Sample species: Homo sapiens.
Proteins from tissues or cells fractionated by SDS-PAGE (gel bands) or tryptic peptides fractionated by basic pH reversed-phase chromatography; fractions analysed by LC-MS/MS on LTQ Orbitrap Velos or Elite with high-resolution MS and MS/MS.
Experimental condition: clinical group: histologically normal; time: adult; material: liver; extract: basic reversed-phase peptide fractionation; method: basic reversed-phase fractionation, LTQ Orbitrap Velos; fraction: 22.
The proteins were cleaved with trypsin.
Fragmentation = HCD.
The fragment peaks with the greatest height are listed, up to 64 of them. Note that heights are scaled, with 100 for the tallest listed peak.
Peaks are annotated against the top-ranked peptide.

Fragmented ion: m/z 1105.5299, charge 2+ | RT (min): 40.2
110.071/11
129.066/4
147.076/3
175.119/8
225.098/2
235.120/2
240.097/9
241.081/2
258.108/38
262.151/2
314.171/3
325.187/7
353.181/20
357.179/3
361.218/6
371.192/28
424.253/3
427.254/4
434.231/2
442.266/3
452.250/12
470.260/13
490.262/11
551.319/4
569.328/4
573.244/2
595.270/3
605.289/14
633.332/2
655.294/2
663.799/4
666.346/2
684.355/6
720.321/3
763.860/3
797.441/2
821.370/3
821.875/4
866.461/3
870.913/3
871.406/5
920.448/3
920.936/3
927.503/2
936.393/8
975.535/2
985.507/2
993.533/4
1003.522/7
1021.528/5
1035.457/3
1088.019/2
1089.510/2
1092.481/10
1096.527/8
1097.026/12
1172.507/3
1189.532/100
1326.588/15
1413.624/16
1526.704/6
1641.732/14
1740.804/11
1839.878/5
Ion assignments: 175.119 [y1 +R], 262.151 [y2 +S], 361.218 [y3 +V], 490.262 [y4 +Q(deam)], 605.289 [y5 +D], 720.321 [y6 +D], 936.393 [y8 +SE], 1035.457 [y9 +V], 1092.481 [y10 +G], 1189.532 [y11 +P], 595.270 [y11++], 1326.588 [y12 +H], 663.799 [y12++], 1413.624 [y13 +S], 1526.704 [y14 +L], 763.860 [y14++], 1641.732 [y15 +D], 821.370 [y15++], 1740.804 [y16 +V], 870.913 [y16++], 1839.878 [y17 +V], 920.448 [y17++], 258.108 [b2 +EQ], 371.192 [b3 +I], 470.260 [b4 +V], 569.328 [b5 +V], 684.355 [b6 +D], 797.441 [b7 +L], 1021.528 [b9 +SH], 1172.507 [y11-NH3], 240.097 [b2-H2O], 241.081 [b2-NH3], 353.181 [b3-H2O], 452.250 [b4-H2O], 551.319 [b5-H2O], 666.346 [b6-H2O], 866.461 [b8-H2O], 1003.522 [b9-H2O], 442.266 [a4], 993.533 [a9], 1096.527 [precursor-H2O++], 1097.026 [precursor-NH3++], 225.098 [int(SH)], 235.120 [int(HP)], 314.171 [int(VVD)], 427.254 [int(IVVD)], 110.071 [imm H], 821.875 [y15++ M+1]
Interpretation: EQIVVDLSHPGVSEDDQ(deam)VSR
Reliability: confident
Chemical formula: C92H148N26O37; Explained intensity: 91%; Bond coverage: 17 of 19; Species: Homo sapiens; Observed mass: 2209.045 Da